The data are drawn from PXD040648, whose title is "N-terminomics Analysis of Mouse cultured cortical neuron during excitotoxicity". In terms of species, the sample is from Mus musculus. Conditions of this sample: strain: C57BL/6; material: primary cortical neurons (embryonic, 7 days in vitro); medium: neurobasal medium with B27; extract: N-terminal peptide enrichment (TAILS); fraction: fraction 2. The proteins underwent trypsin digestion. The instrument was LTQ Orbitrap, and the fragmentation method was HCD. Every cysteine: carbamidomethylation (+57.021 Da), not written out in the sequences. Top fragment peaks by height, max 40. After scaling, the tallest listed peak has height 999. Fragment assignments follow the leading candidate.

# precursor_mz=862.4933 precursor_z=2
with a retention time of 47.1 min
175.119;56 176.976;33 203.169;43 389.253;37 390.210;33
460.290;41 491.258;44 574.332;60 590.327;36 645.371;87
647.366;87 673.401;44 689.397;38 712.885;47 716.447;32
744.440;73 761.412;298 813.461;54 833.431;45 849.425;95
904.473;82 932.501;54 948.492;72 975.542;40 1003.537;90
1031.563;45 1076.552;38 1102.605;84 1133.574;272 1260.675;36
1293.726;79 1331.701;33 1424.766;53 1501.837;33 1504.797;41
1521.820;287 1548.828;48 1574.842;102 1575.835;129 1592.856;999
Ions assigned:
- 175.119: y(1)
- 203.169: b(2)
- 389.253: internal PMK[Dimethyl:2H(4)]
- 390.210: y(4)
- 460.290: internal APMK[Dimethyl:2H(4)]
- 491.258: y(5)
- 574.332: internal PMK[Dimethyl:2H(4)]GQ
- 590.327: y(6)
- 647.366: y(12)++
- 673.401: internal PMK[Dimethyl:2H(4)]GQV
- 689.397: y(7)
- 712.885: y(13)++
- 761.412: y(14)++
- 849.425: y(8)
- 948.492: y(9)
- 1076.552: y(10)
- 1133.574: y(11)
- 1293.726: y(12)
- 1424.766: y(13)
- 1504.797: y(14)-NH3
- 1521.820: y(14)
- 1574.842: y(15)-H2O
- 1575.835: y(15)-NH3
- 1592.856: y(15)
Match: [Dimethyl:2H(4)]-VAPMK[Dimethyl:2H(4)]GQVCVVTGASR - probable, 90%
PTMs: a deuterated dimethyl label on the N-terminus and a deuterated dimethyl label on K5
Calculated monoisotopic mass: 1722.9724 Da
Matched intensity: 78%
Protein match: Dehydrogenase/reductase SDR family member 1 (Dhrs1, Q99L04)
Species: Mus musculus
Residues the ladder does not order: G13-S15